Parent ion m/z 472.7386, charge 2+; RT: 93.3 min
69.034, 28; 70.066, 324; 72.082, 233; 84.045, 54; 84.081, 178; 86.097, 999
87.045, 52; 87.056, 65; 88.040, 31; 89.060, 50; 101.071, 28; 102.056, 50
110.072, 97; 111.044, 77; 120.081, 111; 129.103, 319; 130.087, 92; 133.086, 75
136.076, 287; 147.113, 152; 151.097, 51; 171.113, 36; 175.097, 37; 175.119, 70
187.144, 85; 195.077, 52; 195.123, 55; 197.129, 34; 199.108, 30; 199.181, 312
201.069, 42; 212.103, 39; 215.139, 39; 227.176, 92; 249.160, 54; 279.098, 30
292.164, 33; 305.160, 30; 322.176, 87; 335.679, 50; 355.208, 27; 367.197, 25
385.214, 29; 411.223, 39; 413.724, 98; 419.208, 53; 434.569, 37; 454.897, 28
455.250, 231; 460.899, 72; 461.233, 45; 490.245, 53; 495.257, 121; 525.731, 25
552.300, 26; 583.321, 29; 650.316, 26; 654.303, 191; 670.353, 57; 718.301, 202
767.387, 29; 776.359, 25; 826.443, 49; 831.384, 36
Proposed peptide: LLC(+125.05)APM(+15.99)R (99%)
Modified residues: N-ethylmaleimide on C3 and oxidation on M6; Elemental formula: C40H69N11O11S2; Calculated mass: 943.4619 Da; Bond coverage: 5 of 6; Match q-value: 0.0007; Residues the ladder does not order: P5-M6
Fragment annotation: 70.066 [imm(P)], 86.097 [imm(L/I)], 175.119 [y1], 199.181 [a2], 227.176 [b2], 355.208 [y3-CH4SO], 419.208 [y3], 490.245 [y4], 654.303 [y5-CH4SO], 718.301 [y5], 767.387 [y6-CH4SO], 831.384 [y6]

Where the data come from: Biological source: Drosophila melanogaster. Sample conditions: strain: S2R+; material: cells; genotype: control knockdown (lacZ dsRNA). Protein digestion was performed with trypsin. The spectra come from Q Exactive Plus, and fragmentation was by HCD.